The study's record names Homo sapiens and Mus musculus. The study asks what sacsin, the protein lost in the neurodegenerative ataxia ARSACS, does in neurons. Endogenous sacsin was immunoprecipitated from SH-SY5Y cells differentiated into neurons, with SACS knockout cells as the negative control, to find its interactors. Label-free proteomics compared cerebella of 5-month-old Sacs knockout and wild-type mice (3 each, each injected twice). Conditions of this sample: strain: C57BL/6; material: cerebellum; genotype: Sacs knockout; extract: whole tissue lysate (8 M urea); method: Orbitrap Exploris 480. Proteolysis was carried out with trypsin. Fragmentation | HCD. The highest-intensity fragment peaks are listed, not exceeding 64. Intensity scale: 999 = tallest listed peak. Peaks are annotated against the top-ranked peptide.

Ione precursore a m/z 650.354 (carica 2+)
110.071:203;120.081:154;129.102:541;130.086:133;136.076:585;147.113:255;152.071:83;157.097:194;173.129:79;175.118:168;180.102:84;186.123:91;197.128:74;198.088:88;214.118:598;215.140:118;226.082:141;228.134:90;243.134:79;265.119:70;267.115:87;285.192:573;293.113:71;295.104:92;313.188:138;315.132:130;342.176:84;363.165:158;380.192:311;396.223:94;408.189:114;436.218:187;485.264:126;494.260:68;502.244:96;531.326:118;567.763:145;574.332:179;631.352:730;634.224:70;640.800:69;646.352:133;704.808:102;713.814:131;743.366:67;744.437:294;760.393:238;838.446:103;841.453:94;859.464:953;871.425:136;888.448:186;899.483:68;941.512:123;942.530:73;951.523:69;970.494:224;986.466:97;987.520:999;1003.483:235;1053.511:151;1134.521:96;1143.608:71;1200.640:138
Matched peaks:
  175.118 y1+ +R
  574.332 y6+
  631.352 y7+ +G
  744.437 y8+ +L
  859.464 y9+ +S[Formyl]
  987.520 y10+ +Q
  494.260 y10++
  1143.608 y12+ +GV
  1200.640 y13+ +G
  157.097 b2+ +VG
  214.118 b3+ +G
  313.188 b4+ +V
  841.453 y9-H2O+
  970.494 y10-NH3+
  485.264 y10-H2O++
  129.102 a2+
  186.123 a3+
  285.192 a4+
  228.134 VQ internal
  342.176 GGVQ internal
Peptide candidates:
1) VGGVQS[Formyl]LGGTGALR	0.90
Intensity explained: 52%
Measured neutral mass: 1298.693 Da
Order taken from the database: G9-L13